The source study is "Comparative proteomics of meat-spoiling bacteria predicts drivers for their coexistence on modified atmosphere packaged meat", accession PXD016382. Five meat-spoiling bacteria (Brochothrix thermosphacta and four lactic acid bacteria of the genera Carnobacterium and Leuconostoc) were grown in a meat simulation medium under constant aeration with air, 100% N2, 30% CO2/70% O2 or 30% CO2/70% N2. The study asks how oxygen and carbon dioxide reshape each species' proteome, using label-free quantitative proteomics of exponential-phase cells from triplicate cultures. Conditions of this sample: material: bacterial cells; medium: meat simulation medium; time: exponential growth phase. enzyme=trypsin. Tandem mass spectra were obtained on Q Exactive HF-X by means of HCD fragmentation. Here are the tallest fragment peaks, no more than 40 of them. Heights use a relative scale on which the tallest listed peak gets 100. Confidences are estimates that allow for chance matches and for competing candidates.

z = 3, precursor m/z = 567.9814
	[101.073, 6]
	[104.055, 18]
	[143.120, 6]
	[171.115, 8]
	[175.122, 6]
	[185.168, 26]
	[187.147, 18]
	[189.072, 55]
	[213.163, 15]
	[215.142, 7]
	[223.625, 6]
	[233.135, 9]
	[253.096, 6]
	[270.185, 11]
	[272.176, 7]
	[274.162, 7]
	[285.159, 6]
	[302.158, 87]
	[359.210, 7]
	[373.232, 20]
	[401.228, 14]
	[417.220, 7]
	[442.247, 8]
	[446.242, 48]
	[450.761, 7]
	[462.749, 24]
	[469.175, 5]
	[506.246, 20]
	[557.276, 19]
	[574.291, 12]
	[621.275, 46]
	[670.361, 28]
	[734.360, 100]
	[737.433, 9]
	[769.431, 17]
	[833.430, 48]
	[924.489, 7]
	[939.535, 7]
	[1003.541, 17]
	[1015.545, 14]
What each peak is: 175.12 = y1; 446.24 = y4; 223.63 = y4 2+; 215.14 = b2; 450.76 = b8 2+; 1015.55 = b9; 557.28 = y5-NH3; 670.36 = y6-NH3; 442.25 = b8-NH3 2+; 187.15 = a2; 101.07 = imm Q
Ranked matches:
- TLDKITLDDIQPSSR	strong
Chemical formula: C72H124N20O27
Calculated monoisotopic mass: 1700.8945 Da
Precursor mass error: +16.4 ppm
Organism: Brochothrix thermosphacta
Observed mass: 1700.922 Da
Stretches of unproven order: T1-L2, D3-D8, I10-Q11, P12-S14
Looks chimeric with: MGLVLDM[Oxidation]SPR (2+, m/z 567.80): 189.07 = b2; 272.18 = y2; 302.16 = b3; 359.21 = y3; 401.23 = b4; 506.25 = y4; 621.28 = y5; 734.36 = y6; 833.43 = y7; 1003.54 = y9